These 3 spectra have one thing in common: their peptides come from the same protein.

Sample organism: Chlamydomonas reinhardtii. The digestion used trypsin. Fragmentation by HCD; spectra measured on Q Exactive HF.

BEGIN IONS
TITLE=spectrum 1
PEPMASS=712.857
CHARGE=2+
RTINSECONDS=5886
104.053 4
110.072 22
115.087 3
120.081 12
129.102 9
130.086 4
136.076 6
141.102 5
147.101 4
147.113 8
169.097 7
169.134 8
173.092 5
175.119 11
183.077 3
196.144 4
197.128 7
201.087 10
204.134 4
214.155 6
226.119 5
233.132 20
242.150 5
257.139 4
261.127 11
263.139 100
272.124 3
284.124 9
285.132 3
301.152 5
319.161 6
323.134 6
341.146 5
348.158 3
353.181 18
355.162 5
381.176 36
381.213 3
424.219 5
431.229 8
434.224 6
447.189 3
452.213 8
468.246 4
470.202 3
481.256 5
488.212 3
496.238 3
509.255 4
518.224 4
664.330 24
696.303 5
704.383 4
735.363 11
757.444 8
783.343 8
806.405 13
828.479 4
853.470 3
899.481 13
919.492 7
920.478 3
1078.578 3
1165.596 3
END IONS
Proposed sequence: EAASFLAAPADYAK (prob. 0.99)
Annotation: 147.11 -> y1; 381.21 -> y3; 496.24 -> y4; 664.33 -> y6; 735.36 -> y7; 806.41 -> y8; 919.49 -> y9; 201.09 -> b2; 272.12 -> b3; 129.10 -> y1-H2O; 130.09 -> y1-NH3; 183.08 -> b2-H2O; 341.15 -> b4-H2O; 488.21 -> b5-H2O; 173.09 -> a2; 284.12 -> PAD internal; 355.16 -> APAD internal; 447.19 -> PADY internal; 518.22 -> PADYA internal; 120.08 -> immonium F; 136.08 -> immonium Y

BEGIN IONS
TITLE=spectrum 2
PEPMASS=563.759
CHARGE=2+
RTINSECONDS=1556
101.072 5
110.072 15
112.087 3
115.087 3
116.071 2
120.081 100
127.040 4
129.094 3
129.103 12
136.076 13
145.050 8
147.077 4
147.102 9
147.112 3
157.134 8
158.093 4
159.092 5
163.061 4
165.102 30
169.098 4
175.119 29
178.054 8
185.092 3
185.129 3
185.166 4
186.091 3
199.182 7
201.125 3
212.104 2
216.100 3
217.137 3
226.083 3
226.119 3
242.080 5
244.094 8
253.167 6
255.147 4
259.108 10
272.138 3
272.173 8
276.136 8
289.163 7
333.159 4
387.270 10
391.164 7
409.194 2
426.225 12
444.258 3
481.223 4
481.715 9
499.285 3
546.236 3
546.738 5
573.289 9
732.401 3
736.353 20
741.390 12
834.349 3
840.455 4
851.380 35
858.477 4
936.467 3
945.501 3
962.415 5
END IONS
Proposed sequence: FQDYFHNR (prob. 0.99)
Annotation: 175.12 -> y1; 289.16 -> y2; 426.23 -> y3; 573.29 -> y4; 736.35 -> y5; 851.38 -> y6; 276.14 -> b2; 391.16 -> b3; 158.09 -> y1-NH3; 272.14 -> y2-NH3; 409.19 -> y3-NH3; 834.35 -> y6-NH3; 962.42 -> y7-NH3; 481.22 -> y7-H2O^2; 481.72 -> y7-NH3^2; 259.11 -> b2-NH3; 216.10 -> QD-CO internal; 244.09 -> QD internal; 101.07 -> immonium Q; 110.07 -> immonium H; 112.09 -> immonium R-NH3; 120.08 -> immonium F; 136.08 -> immonium Y

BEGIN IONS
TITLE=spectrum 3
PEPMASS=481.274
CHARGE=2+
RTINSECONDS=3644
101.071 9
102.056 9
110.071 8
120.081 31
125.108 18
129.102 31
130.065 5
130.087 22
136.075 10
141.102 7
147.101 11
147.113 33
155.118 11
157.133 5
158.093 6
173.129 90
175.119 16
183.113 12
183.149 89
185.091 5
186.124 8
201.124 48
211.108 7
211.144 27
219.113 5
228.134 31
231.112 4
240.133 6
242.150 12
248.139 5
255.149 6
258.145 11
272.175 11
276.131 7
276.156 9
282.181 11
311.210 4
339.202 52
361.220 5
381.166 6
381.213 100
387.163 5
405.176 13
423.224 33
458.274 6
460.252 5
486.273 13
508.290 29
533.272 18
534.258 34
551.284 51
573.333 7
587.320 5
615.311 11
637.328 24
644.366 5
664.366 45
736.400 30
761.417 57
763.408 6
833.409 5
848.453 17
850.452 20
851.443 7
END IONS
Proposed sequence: LSPIQFEK (prob. 0.99)
Annotation: 147.11 -> y1; 276.16 -> y2; 423.22 -> y3; 551.28 -> y4; 664.37 -> y5; 761.42 -> y6; 381.21 -> y6^2; 848.45 -> y7; 201.12 -> b2; 129.10 -> y1-H2O; 130.09 -> y1-NH3; 258.15 -> y2-H2O; 533.27 -> y4-H2O; 534.26 -> y4-NH3; 183.11 -> b2-H2O; 173.13 -> a2; 183.15 -> PI-CO internal; 185.09 -> SP internal; 211.14 -> PI internal; 242.15 -> IQ internal; 339.20 -> PIQ internal; 405.18 -> QFE internal; 486.27 -> PIQF internal; 615.31 -> PIQFE internal; 101.07 -> immonium Q; 102.06 -> immonium E; 120.08 -> immonium F
Probable co-eluting peptide: INVEFVSR [z=2] - 175.12 -> y1; 228.13 -> b2; 361.22 -> y3; 508.29 -> y4; 637.33 -> y5; 736.40 -> y6

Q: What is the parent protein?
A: E1 ubiquitin-activating enzyme (CHLRE_09g386400v5, A8J1C1).

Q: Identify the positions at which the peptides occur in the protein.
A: EAASFLAAPADYAK (662-675), FQDYFHNR (715-722), LSPIQFEK (856-863).

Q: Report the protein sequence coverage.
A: Sequence coverage is 3% (30 of 1061 residues).